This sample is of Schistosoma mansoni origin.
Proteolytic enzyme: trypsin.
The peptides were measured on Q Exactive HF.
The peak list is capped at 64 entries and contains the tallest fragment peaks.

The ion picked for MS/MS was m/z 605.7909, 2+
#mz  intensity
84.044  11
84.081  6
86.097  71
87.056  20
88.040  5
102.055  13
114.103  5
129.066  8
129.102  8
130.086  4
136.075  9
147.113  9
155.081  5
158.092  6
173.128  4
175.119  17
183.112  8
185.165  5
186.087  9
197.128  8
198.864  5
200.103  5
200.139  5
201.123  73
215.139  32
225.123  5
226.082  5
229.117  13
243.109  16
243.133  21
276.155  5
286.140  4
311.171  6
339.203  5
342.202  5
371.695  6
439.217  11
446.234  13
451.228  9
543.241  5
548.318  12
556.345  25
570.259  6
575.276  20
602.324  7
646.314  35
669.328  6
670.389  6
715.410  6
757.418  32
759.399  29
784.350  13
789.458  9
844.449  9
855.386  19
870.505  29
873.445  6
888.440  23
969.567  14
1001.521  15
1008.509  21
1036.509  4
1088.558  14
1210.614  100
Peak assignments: 86.097 (L/I immonium) | 87.056 (N immonium) | 855.386 (y7) | 243.109 (b3) | 102.055 (E immonium) | 784.350 (y6) | 439.217 (y3) | 84.044 (E-H2O immonium) | 136.075 (Y immonium) | 147.113 (y1) | 129.066 (b2) | 129.102 (y1-H2O) | 84.081 (K-NH3 immonium) | 669.328 (y5) | 570.259 (y4) | 88.040 (D immonium) | 276.155 (y2) | 226.082 (b3-NH3) | 130.086 (y1-NH3)
Rank 1: AGNLADVMYEK (very high)
Molecular formula: C52H83N13O18S
Theoretical neutral mass: 1209.5700 Da
Precursor mass error: -2.3 ppm
Matched intensity: 26%
Bond coverage: 9 of 10
Measured neutral mass: 1209.567 Da
Residues whose order the peaks leave open: A1-G2
Likely also present: ELVLSNPQLAK (2+), giving 243.133 (b2) | 342.202 (b3) | 556.345 (y5) | 670.389 (y6) | 757.418 (y7) | 870.505 (y8) | 969.567 (y9)